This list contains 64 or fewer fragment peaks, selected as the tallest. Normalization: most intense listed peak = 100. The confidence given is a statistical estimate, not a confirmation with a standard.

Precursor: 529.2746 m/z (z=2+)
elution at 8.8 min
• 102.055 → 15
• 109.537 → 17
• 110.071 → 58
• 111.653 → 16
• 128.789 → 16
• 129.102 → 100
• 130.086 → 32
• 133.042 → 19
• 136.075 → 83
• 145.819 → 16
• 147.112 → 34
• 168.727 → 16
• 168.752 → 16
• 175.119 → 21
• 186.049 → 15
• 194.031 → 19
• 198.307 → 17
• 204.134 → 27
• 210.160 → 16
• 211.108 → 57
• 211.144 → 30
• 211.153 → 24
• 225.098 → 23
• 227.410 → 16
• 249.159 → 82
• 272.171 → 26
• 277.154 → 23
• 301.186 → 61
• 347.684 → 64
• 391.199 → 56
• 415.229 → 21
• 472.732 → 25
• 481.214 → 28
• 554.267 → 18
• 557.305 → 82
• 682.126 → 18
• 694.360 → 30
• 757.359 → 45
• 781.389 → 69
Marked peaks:
y_1 +K 147.112
y_2 +G 204.134
y_3 +P 301.186
y_4 +N 415.229
y_6 +AA 557.305
y_7 +H 694.360
y_7++ 347.684
y_8 +S 781.389
y_8++ 391.199
y_9++ +Y 472.732
b_2 +IY 277.154
b_7 757.359
y_1-H2O 129.102
y_1-NH3 130.086
b_5-H2O 554.267
a_2 249.159
internal SH 225.098
imm. H 110.071
imm. Y 136.075
Match: IYSHAANPGK
Estimated confidence: very high, 99%
Runners-up: n/a
Modified residues: none; Mass error: -0.6 ppm; Share of listed intensity explained: 69%; Backbone bonds with an ion: 8 of 9; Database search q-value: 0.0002; From protein: Uncharacterized protein LOC116293405 (LOC116293405, A0A6P8HNS4); Precursor neutral mass: 1056.535 Da

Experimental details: Sample organism: Actinia fragacea. Recorded for this sample: material: nematocysts; extract: SDT buffer protein extract, trypsin digest. Protease: trypsin. MS instrument: Q Exactive HF.